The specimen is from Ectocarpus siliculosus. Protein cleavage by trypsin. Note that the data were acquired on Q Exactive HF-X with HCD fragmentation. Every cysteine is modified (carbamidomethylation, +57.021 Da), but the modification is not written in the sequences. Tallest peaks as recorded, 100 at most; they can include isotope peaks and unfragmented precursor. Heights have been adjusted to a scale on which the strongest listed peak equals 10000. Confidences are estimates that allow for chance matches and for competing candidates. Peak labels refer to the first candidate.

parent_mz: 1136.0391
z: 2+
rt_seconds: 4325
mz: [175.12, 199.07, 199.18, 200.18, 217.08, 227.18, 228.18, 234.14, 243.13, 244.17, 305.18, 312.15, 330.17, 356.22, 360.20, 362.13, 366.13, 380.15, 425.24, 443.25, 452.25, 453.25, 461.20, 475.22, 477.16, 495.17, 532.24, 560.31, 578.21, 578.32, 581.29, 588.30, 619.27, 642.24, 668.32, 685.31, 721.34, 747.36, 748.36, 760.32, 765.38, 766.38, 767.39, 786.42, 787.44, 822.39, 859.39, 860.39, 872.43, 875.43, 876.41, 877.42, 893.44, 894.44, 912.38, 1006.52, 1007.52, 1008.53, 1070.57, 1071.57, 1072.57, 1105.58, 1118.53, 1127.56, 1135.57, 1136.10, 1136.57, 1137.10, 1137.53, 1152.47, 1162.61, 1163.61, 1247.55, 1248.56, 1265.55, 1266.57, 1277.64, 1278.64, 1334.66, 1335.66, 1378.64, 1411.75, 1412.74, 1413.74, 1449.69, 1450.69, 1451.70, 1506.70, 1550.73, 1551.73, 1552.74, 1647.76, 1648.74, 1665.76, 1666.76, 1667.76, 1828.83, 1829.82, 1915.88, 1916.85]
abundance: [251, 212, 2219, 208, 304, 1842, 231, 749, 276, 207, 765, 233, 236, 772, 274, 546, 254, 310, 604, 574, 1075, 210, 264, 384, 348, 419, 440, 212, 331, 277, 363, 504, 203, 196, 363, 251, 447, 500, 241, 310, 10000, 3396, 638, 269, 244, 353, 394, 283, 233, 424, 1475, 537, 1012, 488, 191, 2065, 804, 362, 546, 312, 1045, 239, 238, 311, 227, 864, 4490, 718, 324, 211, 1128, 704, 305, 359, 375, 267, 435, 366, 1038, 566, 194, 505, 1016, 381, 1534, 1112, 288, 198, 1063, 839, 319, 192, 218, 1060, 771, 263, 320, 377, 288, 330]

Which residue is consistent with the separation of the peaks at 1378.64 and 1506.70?
The peaks are 128.06 apart, matching glutamine (Q) with residue mass 128.06.

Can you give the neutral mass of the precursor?
Neutral mass = 2 × (m/z − 1.00728) = 2270.064 Da.

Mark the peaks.
internal ES-H2O (199.07); a2 (199.18); a2 isotope (200.18); internal ES (217.08); b2 (227.18); b2 isotope (228.18); y2 (234.14); internal IE (243.13); y3 (305.18); internal IES-H2O (312.15); internal IES (330.17); b3 (356.22); internal ESY-H2O (362.13); internal SYD (366.13); internal ESY (380.15); b4-H2O (425.24); b4 (443.25); y4 (452.25); y4 isotope (453.25); internal PSEF (461.20); internal ESYD (495.17); internal PSEFA (532.24); y5 (581.29); b5-H2O (588.30); internal PSEFAS (619.27); y6 (668.32); b6 (721.34); y7-H2O (747.36); y7-H2O isotope (748.36); y7 (765.38); y7 isotope (766.38); y7 2nd isotope (767.39); b7 (822.39); y8-H2O (875.43); y8-NH3 (876.41); y8-NH3 isotope (877.42); y8 (893.44); y8 isotope (894.44); y9 (1006.52); y9 isotope (1007.52); y9 2nd isotope (1008.53); y10 (1105.58); y11 (1162.61); y11 isotope (1163.61); b12-H2O (1247.55); b12-H2O isotope (1248.56); b12 (1265.55); y12 (1277.64); y12 isotope (1278.64); y13 (1334.66); y13 isotope (1335.66); b13 (1378.64); y14 (1449.69); y14 isotope (1450.69); y14 2nd isotope (1451.70); b14 (1506.70); y15 (1550.73); y15 isotope (1551.73); y15 2nd isotope (1552.74); y16-H2O (1647.76); y16-NH3 (1648.74); y16 (1665.76); y16 isotope (1666.76); y16 2nd isotope (1667.76); y17 (1828.83); y17 isotope (1829.82)

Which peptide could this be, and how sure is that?
LIESYDTN[Deamidated]GDGVLQPSEFASK
Conf.: 0.99

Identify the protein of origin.
TIC 20 related, plastid import (TIC, D8LTM8), residues 187 to 207.

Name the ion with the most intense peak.
What appears at m/z 765.38 is y7, namely the last 7 residues (PSEFASK), charge 1+.

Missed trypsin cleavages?
No site was missed.